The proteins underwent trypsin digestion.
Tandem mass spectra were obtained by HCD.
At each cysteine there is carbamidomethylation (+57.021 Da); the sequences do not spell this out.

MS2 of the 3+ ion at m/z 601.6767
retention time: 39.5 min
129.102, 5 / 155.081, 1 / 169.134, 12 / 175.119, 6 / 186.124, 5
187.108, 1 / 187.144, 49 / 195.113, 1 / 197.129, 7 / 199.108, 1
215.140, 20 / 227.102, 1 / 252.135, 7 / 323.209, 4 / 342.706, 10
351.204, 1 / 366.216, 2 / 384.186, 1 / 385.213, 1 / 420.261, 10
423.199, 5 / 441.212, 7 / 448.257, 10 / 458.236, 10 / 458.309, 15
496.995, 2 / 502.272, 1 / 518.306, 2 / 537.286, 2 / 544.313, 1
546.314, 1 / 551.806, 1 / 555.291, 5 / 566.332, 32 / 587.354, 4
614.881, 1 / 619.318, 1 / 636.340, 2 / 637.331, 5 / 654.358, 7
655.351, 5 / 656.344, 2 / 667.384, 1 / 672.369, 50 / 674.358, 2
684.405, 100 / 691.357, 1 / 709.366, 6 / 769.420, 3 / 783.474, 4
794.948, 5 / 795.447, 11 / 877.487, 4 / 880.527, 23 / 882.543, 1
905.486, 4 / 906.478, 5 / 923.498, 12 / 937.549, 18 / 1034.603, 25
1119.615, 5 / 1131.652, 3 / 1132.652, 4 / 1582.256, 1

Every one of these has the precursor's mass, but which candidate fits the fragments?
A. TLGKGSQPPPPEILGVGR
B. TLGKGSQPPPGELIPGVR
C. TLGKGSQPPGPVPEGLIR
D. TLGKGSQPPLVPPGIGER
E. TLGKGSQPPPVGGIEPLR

C
Tally of matched b and y ions: 11 for A, 12 for B, 19 for C, 11 for D and 14 for E.

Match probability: 0.99
Fragment ions: [(684.405, "y6"), (672.369, "b7"), (187.144, "a2"), (566.332, "y11²⁺"), (1034.603, "y10"), (880.527, "y8"), (215.140, "b2"), (937.549, "y9"), (458.309, "y4"), (923.498, "b10"), (342.706, "y6²⁺"), (448.257, "internal-PPGPV"), (197.129, "b2-H2O"), (252.135, "internal-PPG"), (654.358, "b7-H2O"), (175.119, "y1"), (186.124, "internal-GK"), (794.948, "y16²⁺"), (906.478, "b10-NH3"), (1119.615, "b12"), (905.486, "b10-H2O"), (783.474, "y7"), (587.354, "y5"), (1132.652, "y11 13C"), (769.420, "b8"), (1131.652, "y11"), (227.102, "internal-PE"), (551.806, "b12-NH3²⁺"), (155.081, "internal-PG"), (351.204, "internal-PGPV"), (195.113, "internal-PP"), (199.108, "internal-PE-CO"), (385.213, "b8²⁺"), (667.384, "y6-NH3"), (544.313, "b6")]